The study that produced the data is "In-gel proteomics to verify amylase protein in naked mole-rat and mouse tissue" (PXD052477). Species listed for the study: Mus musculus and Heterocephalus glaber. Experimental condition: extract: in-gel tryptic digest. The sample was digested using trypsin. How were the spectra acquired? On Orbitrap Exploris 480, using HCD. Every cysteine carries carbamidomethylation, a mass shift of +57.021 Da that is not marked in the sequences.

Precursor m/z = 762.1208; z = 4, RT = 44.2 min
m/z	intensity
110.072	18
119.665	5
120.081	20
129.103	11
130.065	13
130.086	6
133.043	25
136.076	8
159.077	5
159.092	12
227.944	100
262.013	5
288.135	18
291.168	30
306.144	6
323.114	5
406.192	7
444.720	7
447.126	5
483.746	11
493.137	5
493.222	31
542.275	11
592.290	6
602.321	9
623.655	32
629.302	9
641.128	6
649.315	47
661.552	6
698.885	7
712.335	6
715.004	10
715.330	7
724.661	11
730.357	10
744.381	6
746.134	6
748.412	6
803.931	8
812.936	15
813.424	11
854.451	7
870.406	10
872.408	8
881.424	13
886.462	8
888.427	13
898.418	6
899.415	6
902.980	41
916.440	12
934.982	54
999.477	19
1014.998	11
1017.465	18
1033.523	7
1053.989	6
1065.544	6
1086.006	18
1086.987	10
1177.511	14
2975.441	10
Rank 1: GTFVHSTWTCPM[Oxidation]EVLRDHLLGVSDSGK
Probability: 0.99
Modified residues: oxidation on M12
Elemental formula: C132H205N37O42S2
Theoretical neutral mass: 3044.4484 Da
Precursor error: +1.9 ppm
Matched intensity: 64%
Cleavages seen: 18 of 26
Order not shown by the fragments: G1-T2, V4-H5, L15-H18, S25-K27
Ions assigned:
110.072	18	immonium H
119.665	5	none
120.081	20	immonium F
129.103	11	y1-H2O+
130.065	13	none
130.086	6	y1-NH3+
133.043	25	immonium C(cam)
136.076	8	none
159.077	5	b2+
159.092	12	immonium W
227.944	100	none
262.013	5	none
288.135	18	b3-H2O+
291.168	30	y3+
306.144	6	b3+
323.114	5	none
406.192	7	y4+
444.720	7	none
447.126	5	none
483.746	11	none
493.137	5	none
493.222	31	y5+
542.275	11	b5+
592.290	6	y6+
602.321	9	none
623.655	32	y17+++
629.302	9	b6+
641.128	6	none
649.315	47	y7+
661.552	6	none
698.885	7	y13++
712.335	6	b7-H2O+
715.004	10	none
715.330	7	none
724.661	11	none
730.357	10	b7+
744.381	6	y8-H2O+
746.134	6	none
748.412	6	y14++
803.931	8	y15-H2O++
812.936	15	y15++
813.424	11	none
854.451	7	y16-CH4SO++
870.406	10	none
872.408	8	none
881.424	13	none
886.462	8	y16++
888.427	13	none
898.418	6	b8-H2O+
899.415	6	b8-H2O+ isotope
902.980	41	y17-CH4SO++
916.440	12	b8+
934.982	54	y17++
999.477	19	b9-H2O+
1014.998	11	y18++
1017.465	18	b9+
1033.523	7	none
1053.989	6	none
1065.544	6	none
1086.006	18	b18++
1086.987	10	none
1177.511	14	b10+
2975.441	10	none